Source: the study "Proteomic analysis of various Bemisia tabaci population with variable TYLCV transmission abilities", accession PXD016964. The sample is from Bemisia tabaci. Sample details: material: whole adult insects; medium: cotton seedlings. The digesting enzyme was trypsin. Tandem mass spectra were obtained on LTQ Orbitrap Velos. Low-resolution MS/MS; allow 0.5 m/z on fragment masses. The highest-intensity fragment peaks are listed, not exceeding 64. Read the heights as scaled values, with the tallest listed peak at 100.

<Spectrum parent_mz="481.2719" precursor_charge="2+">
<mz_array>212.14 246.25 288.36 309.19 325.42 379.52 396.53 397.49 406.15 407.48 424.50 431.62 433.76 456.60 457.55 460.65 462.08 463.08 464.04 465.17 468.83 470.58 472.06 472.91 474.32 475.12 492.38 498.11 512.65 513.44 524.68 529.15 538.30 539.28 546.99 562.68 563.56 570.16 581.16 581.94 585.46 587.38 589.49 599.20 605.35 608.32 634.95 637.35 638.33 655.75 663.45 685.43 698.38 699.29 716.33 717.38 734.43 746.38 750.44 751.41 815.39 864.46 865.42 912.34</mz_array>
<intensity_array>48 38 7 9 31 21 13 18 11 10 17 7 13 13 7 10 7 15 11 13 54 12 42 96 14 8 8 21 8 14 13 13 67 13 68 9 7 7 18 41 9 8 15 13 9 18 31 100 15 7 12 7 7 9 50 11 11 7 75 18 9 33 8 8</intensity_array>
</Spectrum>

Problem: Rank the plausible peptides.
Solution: PNIVYEVK
Confidence in the match: confident

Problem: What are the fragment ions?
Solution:
212.14,b2
246.25,y2
472.06,parent-H2O++
538.30,y4
539.28,y4 iso1
570.16,b5-NH3
587.38,b5
637.35,y5
638.33,y5 iso1
698.38,b6-H2O
699.29,b6-NH3
716.33,b6
717.38,b6 iso1
750.44,y6
751.41,y6 iso1
815.39,b7
864.46,y7
865.42,y7 iso1

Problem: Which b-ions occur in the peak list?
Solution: b2, b5, b6 and b7.

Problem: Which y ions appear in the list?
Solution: y2, y4, y5, y6 and y7.

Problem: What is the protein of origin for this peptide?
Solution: GMP reductase (BEMITA_LOCUS4981, A0A9P0A7Q3), residues 2 to 9.